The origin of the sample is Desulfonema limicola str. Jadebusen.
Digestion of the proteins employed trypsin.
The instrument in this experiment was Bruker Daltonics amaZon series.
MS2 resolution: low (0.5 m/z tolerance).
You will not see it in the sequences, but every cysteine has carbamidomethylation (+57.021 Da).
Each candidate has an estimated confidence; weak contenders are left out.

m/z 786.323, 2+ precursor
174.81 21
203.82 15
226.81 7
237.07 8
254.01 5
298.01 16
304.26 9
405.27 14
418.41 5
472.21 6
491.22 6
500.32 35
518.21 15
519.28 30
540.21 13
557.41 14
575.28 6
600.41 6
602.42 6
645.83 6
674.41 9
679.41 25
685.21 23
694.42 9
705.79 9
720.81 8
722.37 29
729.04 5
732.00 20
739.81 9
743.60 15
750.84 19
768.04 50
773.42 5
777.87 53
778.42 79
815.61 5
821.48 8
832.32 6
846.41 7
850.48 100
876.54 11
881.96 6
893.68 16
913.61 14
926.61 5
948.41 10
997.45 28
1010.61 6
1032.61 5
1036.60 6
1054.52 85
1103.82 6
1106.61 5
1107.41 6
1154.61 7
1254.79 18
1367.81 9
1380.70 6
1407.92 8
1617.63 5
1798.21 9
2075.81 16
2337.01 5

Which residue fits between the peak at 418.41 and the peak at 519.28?
The residue matching the gap of 100.87 is threonine (T), residue mass 101.05.

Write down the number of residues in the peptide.
14 residues.

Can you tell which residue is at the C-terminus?
Arginine, i.e. R.

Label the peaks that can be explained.
ion	m/z
y2	304.26
y3	418.41
y4	519.28
y5	679.41
y7	850.48
y8	997.45
y9	1054.52
y11	1254.79
y12++	685.21
y13++	750.84
b4	405.27
b5	518.21
b6	575.28
b7	722.37
b9	893.68
b11	1154.61
y7-H2O	832.32
b5-H2O	500.32
b6-H2O	557.41
b9-NH3	876.54
b13-NH3	1380.70
a7	694.42

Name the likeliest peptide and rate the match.
AMDSLGFGNCTNER
Estimated confidence: near certain, 99%